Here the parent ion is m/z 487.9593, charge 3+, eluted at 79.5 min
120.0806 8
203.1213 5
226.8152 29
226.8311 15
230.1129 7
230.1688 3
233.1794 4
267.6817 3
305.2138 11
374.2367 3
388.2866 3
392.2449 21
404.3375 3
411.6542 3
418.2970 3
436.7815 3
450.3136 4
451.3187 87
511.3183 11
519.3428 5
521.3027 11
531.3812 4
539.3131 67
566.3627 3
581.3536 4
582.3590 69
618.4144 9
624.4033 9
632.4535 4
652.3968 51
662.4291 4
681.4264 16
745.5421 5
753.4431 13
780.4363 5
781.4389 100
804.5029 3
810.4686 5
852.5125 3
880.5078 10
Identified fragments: 451.3187 (y1 +K(+304.21)), 582.3590 (y2 +M), 681.4264 (y3 +V), 810.4686 (y4 +E), 392.2449 (b1 +(+304.21)-S), 539.3131 (b2 +F), 652.3968 (b3 +L), 781.4389 (b4 +E), 880.5078 (b5 +V), 521.3027 (b2-H2O), 511.3183 (a2), 624.4033 (a3), 753.4431 (a4), 852.5125 (a5), 120.0806 (Imm-F), 305.2138 (intact tag)
Top hit: (+304.21)-SFLEVMK(+304.21)
How sure: very strong, 98%
Lower-ranked matches: nothing close
Modified residues: a TMTpro tag on the N-terminus and a TMTpro tag on K7
Explained intensity: 79%
Source protein: Microtubule binding protein (Bd1167, Q6MNS1)
Order taken from the database: none

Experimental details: The sample originates from Bdellovibrio bacteriovorus HD100. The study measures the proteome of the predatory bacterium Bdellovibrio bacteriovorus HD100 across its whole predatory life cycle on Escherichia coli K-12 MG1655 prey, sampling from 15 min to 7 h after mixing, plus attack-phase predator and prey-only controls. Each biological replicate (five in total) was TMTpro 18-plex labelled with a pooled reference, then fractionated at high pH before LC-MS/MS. Recorded for this sample: strain: HD100 and K-12 MG1655; material: cell pellet; genotype: wild type; medium: Ca/HEPES buffer. Proteolysis: trypsin. Spectrometer: Orbitrap Fusion Lumos.